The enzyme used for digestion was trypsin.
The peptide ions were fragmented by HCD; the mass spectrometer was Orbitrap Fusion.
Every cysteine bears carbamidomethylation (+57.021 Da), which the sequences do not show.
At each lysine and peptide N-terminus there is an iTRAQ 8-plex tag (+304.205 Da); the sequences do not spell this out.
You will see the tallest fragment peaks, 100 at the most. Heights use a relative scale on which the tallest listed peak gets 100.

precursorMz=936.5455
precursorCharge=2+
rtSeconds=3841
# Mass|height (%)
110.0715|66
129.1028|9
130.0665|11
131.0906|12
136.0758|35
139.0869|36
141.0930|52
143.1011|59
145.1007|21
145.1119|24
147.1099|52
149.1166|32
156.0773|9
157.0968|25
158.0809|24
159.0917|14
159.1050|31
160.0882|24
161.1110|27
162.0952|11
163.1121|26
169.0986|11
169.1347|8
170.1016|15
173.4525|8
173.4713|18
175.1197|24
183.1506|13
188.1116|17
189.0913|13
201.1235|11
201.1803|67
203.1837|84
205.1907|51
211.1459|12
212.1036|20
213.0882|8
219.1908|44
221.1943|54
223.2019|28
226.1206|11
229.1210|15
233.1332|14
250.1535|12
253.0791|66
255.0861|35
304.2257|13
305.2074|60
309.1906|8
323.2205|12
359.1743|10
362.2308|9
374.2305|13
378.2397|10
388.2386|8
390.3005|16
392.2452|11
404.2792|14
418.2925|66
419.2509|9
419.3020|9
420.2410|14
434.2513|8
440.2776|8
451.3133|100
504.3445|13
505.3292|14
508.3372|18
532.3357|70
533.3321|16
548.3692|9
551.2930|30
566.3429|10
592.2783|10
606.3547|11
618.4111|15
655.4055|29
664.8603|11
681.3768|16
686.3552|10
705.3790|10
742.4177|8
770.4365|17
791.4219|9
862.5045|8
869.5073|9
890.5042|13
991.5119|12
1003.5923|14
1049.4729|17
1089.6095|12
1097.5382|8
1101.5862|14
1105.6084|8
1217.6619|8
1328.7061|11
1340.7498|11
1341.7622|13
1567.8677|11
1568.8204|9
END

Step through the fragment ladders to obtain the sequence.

The precursor's neutral mass is 1871.076 Da, given m/z 936.5455 and charge 2+.

y ladder from the C-terminus, baseline water + proton = 19.018:
y1 451.3133: +432.2955 = K(+304.21)
y2 508.3372: +57.0239 = G
y3 655.4055: +147.0683 = F
y4 770.4365: +115.0310 = D
y5 869.5073: +99.0708 = V
y(n) 1340.7498: +471.2425 = unidentified residues
MH+ exceeds the last y ion by 531.33, corresponding to a gap consistent with A + R, or L/I + N, or Q + V, after taking off the terminal +304.21

b ladder from the N-terminus, baseline proton = 1.007:
b1 418.2925: +417.2852 = L/I with the terminal +304.21
b2 532.3357: +114.0432 = N
b(n) 890.5042: +358.1685 = unidentified residues
b(n) 1003.5923: +113.0881 = L/I

These singly charged ions give only part of the sequence: LN[gap 358.1685]LVDFGK. L stands for leucine or isoleucine, which have the same mass.

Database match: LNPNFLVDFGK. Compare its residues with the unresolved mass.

- PNF: calculated 358.164, observed 358.1685
Whole peptide: calculated 1871.077 Da, measured 1871.076.

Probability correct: 99%
Ions assigned:
a1 390.3005
b1 418.2925
y1 451.3133
a2 504.3445
y2 508.3372
b2 532.3357
y3 655.4055
y4 770.4365
a5 862.5045
y5 869.5073
b5 890.5042
b6 1003.5923
b8 1217.6619
y9 1340.7498
y9 isotope 1341.7622